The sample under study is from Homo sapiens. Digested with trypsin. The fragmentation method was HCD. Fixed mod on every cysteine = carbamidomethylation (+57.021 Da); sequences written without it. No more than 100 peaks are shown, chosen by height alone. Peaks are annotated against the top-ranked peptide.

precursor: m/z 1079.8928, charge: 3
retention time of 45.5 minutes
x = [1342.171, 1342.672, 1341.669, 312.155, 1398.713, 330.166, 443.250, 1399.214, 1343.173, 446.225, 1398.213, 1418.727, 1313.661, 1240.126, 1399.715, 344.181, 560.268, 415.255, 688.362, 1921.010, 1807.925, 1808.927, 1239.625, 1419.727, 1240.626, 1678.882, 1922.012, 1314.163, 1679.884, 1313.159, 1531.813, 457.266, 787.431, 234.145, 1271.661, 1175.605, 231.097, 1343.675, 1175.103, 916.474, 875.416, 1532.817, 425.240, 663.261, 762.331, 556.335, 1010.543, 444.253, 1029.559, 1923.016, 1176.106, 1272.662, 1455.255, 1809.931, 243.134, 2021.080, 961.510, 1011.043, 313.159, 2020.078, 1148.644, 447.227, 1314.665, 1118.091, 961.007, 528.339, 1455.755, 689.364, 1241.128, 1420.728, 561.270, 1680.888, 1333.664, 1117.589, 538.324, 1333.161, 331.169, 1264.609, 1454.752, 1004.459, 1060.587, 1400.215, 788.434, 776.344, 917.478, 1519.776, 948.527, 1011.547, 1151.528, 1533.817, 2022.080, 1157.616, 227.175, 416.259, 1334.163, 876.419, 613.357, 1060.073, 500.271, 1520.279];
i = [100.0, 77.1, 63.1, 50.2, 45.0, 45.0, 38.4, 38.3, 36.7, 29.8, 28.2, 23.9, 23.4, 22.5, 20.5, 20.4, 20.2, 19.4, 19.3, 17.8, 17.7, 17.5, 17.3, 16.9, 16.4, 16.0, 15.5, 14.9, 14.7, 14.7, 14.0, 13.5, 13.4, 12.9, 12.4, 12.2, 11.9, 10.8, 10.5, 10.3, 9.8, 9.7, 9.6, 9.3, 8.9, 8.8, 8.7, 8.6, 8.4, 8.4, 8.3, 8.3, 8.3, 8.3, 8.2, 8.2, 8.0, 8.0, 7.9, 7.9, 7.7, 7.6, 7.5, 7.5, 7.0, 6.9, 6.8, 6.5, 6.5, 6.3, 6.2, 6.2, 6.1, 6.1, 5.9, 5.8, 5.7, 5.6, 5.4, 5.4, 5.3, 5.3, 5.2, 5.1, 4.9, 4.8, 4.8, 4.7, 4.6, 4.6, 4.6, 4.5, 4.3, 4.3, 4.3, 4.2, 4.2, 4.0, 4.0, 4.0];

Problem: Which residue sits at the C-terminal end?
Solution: K = lysine.

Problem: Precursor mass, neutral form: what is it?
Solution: 3236.657 Da. Working: subtract the proton mass 1.00728 from the m/z, then multiply by 3.

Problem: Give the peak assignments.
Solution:
227.175	internal IL
231.097	internal TE
234.145	y2+
243.134	internal EI
312.155	b3-H2O+
313.159	b3-H2O+ iso1
330.166	b3+
331.169	b3+ iso1
344.181	internal TEI
415.255	a4+
416.259	a4+ iso1
425.240	b4-H2O+
443.250	b4+
444.253	b4+ iso1
446.225	y4+
447.227	internal LGFE
457.266	internal TEIL
528.339	a5+
538.324	b5-H2O+
556.335	b5+
560.268	y5+
561.270	y5+ iso1
613.357	b6+
688.362	y6+
689.364	y6+ iso1
787.431	y7+
788.434	y7+ iso1
916.474	y8+
917.478	y8+ iso1
961.007	y16++
961.510	y16++ iso1
1010.543	y17++
1011.043	y17++ iso1
1011.547	y17++ iso2
1029.559	y9+
1060.073	y18++
1117.589	y19++
1118.091	y19++ iso1
1157.616	y10+
1175.103	y20++
1175.605	y20++ iso1
1176.106	y20++ iso2
1239.625	y21++
1240.126	y21++ iso1
1240.626	y21++ iso2
1241.128	y21++ iso3
1271.661	y11+
1272.662	y11+ iso1
1313.159	y22++
1313.661	y22++ iso1
1314.163	y22++ iso2
1314.665	y22++ iso3
1333.161	y23-NH3++
1333.664	y23-NH3++ iso1
1334.163	y23-NH3++ iso2
1341.669	y23++
1342.171	y23++ iso1
1342.672	y23++ iso2
1343.173	y23++ iso3
1398.213	y24++
1398.713	y24++ iso1
1399.214	y24++ iso2
1399.715	y24++ iso3
1418.727	y12+
1419.727	y12+ iso1
1420.728	y12+ iso2
1454.752	y25++
1455.255	y25++ iso1
1455.755	y25++ iso2
1531.813	y13+
1532.817	y13+ iso1
1533.817	y13+ iso2
1678.882	y14+
1679.884	y14+ iso1
1680.888	y14+ iso2
1807.925	y15+
1808.927	y15+ iso1
1809.931	y15+ iso2
1921.010	y16+
1922.012	y16+ iso1
1923.016	y16+ iso2
2020.078	y17+
2021.080	y17+ iso1
2022.080	y17+ iso2

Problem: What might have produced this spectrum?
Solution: VTEILGFEDDVVIEFIFNQLEVKNPDSK
Confidence in the match: 0.99